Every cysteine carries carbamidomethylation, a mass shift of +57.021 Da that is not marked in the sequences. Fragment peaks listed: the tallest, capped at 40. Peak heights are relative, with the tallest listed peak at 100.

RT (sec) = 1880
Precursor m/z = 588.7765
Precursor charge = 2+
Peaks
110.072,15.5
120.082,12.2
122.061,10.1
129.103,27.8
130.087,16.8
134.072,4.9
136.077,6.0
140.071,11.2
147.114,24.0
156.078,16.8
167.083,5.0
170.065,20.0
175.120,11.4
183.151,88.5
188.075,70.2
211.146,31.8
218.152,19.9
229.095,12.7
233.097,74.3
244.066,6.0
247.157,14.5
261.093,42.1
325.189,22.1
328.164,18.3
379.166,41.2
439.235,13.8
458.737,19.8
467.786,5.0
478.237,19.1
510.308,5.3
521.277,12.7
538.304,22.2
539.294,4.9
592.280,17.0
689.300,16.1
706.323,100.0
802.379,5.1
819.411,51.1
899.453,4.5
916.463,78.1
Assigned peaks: 706.323 = y6 | 183.151 = internal-PL-CO | 916.463 = y8 | 233.097 = a2 | 819.411 = y7 | 261.093 = b2 | 211.146 = internal-PL | 129.103 = y1-H2O | 147.114 = y1 | 325.189 = internal-PLN | 218.152 = y2 | 458.737 = y8++ | 592.280 = y5 | 130.087 = y1-NH3 | 689.300 = y6-NH3 | 802.379 = y7-NH3
Interpretation: MEPLNN[Deamidated]VCAK
Reliability: 0.98
Theoretical neutral mass: 1175.5315 Da
Intensity explained: 64%
Backbone bonds with an ion: 6 of 9
Taxon: Homo sapiens
Neutral mass: 1175.538 Da

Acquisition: Source organism: Homo sapiens. Cleaved with trypsin. Frag. method: HCD.